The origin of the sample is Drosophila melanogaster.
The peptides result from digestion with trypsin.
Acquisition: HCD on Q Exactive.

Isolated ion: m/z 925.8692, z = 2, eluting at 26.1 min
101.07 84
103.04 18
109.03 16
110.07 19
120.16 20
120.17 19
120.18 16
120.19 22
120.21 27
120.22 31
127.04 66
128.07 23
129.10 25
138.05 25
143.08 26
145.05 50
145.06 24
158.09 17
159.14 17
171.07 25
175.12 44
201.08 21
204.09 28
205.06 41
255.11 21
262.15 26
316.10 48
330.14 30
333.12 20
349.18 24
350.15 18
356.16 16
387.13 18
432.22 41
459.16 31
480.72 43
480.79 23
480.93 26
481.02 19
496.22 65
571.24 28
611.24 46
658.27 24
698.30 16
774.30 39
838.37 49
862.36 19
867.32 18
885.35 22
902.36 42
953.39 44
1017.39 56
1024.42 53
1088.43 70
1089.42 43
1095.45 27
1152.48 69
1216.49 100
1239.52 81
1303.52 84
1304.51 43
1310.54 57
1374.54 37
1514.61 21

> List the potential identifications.
GSQGM(+15.99)ASGAADQYDM(+15.99)SSR, confident, 99%

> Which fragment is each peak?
{"101.07": "immonium Q", "145.06": "b_2", "158.09": "y_1-NH3", "175.12": "y_1", "255.11": "b_3-H2O", "262.15": "y_2", "330.14": "b_4", "333.12": "internal QGM(+15.99)", "349.18": "y_3", "432.22": "y_4-CH4SO", "459.16": "b_5-H2O", "496.22": "y_4", "571.24": "b_7-CH4SO", "611.24": "y_5", "774.30": "y_6", "838.37": "y_7-CH4SO", "902.36": "y_7", "953.39": "y_8-CH4SO", "1017.39": "y_8", "1024.42": "y_9-CH4SO", "1088.43": "y_9", "1152.48": "y_11-CH4SO", "1216.49": "y_11", "1239.52": "y_12-CH4SO", "1303.52": "y_12", "1374.54": "y_13", "1514.61": "y_15-CH4SO"}